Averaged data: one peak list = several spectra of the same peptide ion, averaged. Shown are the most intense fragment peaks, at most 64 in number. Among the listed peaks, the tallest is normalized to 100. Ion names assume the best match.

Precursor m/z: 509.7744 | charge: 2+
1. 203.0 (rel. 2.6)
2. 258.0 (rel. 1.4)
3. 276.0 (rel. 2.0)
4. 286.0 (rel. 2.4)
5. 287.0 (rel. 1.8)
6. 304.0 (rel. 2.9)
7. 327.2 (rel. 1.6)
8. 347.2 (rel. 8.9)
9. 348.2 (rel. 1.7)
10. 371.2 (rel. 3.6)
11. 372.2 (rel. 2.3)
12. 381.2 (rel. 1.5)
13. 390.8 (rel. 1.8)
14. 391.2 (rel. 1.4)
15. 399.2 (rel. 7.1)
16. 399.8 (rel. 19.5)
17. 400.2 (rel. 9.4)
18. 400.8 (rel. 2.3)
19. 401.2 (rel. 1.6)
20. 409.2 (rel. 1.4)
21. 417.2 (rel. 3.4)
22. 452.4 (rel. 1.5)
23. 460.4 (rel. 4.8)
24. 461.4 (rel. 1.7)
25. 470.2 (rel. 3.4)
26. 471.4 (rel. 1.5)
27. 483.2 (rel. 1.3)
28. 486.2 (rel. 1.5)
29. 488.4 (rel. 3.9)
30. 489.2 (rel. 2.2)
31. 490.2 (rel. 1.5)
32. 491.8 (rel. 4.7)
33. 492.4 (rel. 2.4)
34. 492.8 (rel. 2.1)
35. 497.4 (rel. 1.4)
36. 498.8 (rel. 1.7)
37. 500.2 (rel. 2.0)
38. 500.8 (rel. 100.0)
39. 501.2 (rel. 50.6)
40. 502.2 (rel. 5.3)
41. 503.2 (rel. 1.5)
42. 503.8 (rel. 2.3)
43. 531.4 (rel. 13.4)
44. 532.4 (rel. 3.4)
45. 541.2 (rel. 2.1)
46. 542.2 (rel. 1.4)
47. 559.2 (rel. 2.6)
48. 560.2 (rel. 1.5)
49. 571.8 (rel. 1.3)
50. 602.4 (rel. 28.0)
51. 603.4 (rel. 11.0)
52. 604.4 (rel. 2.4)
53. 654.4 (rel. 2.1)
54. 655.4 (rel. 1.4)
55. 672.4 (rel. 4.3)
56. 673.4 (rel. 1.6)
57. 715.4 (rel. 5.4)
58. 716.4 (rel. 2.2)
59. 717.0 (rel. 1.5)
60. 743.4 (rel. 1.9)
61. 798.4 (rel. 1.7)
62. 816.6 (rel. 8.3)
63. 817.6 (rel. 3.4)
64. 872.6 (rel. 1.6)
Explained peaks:
| m/z | ion |
|---|---|
| 203.0 | b2+ |
| 286.0 | b3-H2O+ |
| 304.0 | b3+ |
| 347.2 | y3+ |
| 399.2 | b4-H2O+ |
| 399.8 | y8-H2O++ |
| 417.2 | b4+ |
| 460.4 | y4+ |
| 461.4 | y4+ iso1 |
| 470.2 | b5-H2O+ |
| 488.4 | b5+ |
| 500.8 | prec-H2O++ |
| 531.4 | y5+ |
| 532.4 | y5+ iso1 |
| 541.2 | b6-H2O+ |
| 559.2 | b6+ |
| 602.4 | y6+ |
| 603.4 | y6+ iso1 |
| 654.4 | b7-H2O+ |
| 672.4 | b7+ |
| 673.4 | b7+ iso1 |
| 816.6 | y8+ |
| 817.6 | y8+ iso1 |
What it could be: {"SDTLAALAEK": 0.99}
Elemental formula: C43H75N11O17 | Explained intensity: 63% | Cleavages seen: 6 of 9 | Residues whose order the peaks leave open: S1-D2, A8-K10

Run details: The sample under study is from Danio rerio. MS2 fragmentation method: CID. MS2 resolution: low (0.5 m/z tolerance).